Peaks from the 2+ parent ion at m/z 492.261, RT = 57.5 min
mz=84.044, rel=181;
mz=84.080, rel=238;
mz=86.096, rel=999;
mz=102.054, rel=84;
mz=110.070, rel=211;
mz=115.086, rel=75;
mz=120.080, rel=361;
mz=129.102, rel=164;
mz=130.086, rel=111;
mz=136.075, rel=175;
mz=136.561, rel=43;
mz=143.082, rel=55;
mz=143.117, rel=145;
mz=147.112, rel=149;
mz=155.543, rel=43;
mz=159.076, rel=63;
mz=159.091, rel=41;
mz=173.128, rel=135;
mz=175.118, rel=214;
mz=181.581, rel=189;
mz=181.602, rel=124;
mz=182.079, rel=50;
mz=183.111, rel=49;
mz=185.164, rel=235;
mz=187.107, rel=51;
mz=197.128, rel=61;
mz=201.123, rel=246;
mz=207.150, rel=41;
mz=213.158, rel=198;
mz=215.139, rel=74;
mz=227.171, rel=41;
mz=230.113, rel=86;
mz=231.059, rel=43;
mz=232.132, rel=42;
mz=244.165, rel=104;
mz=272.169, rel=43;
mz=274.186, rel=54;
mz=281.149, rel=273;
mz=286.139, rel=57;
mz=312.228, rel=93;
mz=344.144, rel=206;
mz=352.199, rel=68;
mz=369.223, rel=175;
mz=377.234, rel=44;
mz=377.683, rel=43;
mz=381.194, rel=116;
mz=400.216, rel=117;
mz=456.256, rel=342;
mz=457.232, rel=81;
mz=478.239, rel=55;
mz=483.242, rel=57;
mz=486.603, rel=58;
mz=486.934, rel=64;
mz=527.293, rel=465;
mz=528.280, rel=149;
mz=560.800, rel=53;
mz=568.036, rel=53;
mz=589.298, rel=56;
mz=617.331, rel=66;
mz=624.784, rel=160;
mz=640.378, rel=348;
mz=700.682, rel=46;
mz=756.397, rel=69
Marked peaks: L/I immonium 86.096, y(1) 175.118, b(2) 231.059, y(2) 272.169, b(3) 344.144, y(3)-NH3 352.199, y(3) 369.223, y(7)++ 377.234, y(4) 456.256, b(4) 457.232, y(5) 527.293, y(6) 640.378
ID: DDILASPPR [99%]
Intensity explained: 35%; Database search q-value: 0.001; Organism: Homo sapiens; Measured neutral mass: 982.507 Da; Peptide ends: one end was not made by the enzyme

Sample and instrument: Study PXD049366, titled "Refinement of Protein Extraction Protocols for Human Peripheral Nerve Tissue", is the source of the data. The sample material stems from Homo sapiens. Sample conditions: material: sural nerve tissue, fresh frozen; extract: RIPA buffer then 8 M urea, Bullet Blender; dose: 10000 µg tissue. Proteins were subjected to digestion with trypsin. Instrument: Orbitrap Eclipse; fragmentation: HCD.